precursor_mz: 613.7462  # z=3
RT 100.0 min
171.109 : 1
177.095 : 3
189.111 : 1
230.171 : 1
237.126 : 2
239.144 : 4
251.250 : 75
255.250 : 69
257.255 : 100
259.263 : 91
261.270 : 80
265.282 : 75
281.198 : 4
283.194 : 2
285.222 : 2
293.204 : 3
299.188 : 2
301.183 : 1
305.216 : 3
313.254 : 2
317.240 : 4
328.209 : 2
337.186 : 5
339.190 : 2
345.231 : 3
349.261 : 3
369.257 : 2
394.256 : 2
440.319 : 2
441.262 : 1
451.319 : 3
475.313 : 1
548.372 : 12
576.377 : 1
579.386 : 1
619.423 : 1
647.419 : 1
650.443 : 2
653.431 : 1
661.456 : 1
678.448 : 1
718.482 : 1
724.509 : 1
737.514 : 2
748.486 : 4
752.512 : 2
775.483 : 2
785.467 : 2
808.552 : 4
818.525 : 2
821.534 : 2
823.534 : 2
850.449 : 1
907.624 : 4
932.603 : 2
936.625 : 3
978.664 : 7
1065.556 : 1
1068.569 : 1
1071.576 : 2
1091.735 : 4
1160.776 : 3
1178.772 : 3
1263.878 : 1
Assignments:
451.319,y1
548.372,y2
661.456,y3
748.486,y4
932.603,y6
737.514,b1
369.257,b1^2
808.552,b2
907.624,b3
978.664,b4
1091.735,b5
1178.772,b6
305.216,tag ion
Plausible peptides:
1) (+304.21)-K(+304.21)AVAISLPK(+304.21), probable, 90%
Bonds covered: 8 of 8; Precursor neutral mass: 1838.217 Da

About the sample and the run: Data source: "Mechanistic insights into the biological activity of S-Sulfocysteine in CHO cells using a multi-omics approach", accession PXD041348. The sample derives from Cricetulus griseus. Conditions of this sample: run type: fraction series; strain: CHO-K1 GS; material: cells; extract: tryptic peptides, high pH reversed-phase fraction; fraction: fraction 4. Proteolysis was carried out with trypsin. The peptides were measured on timsTOF Pro.